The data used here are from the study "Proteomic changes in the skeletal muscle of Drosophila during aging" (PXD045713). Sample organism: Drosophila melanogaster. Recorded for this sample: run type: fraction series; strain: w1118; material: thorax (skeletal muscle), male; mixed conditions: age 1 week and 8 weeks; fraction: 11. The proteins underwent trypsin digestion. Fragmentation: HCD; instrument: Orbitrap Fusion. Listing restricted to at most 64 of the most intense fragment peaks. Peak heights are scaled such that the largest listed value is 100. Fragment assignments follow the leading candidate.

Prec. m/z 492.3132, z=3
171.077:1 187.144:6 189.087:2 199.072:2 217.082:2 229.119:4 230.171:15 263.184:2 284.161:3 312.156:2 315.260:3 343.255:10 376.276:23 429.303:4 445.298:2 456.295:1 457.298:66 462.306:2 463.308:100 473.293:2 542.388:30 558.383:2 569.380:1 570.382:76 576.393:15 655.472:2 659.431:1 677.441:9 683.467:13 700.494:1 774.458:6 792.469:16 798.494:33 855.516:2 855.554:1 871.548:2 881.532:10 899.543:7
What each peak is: 376.276: y1 +K[+229.1629] | 463.308: y2 +S | 576.393: y3 +L | 677.441: y4 +T | 792.469: y5 +D | 343.255: b1 +[+229.1629]-L | 457.298: b2 +N | 570.382: b3 +I | 683.467: b4 +I | 798.494: b5 +D | 899.543: b6 +T | 445.298: y2-H2O | 558.383: y3-H2O | 659.431: y4-H2O | 774.458: y5-H2O | 881.532: b6-H2O | 315.260: a1 | 429.303: a2 | 542.388: a3 | 655.472: a4 | 871.548: a6 | 189.087: int(DT-CO) | 199.072: int(DT-H2O) | 217.082: int(DT) | 229.119: int(ID) | 230.171: tag ion
Ranking: {"[+229.1629]-LNIIDTLSK[+229.1629]": "99%"}
Mods: a TMT 6/10/11-plex tag on the N-terminus and a TMT 6/10/11-plex tag on K9; Chemical formula: C61[13C]8H121N13[15N]2O19; Calculated mass: 1473.9172 Da; Precursor mass error: +0.4 ppm; Organism: Drosophila melanogaster; Observed mass: 1473.918 Da; Order taken from the database: none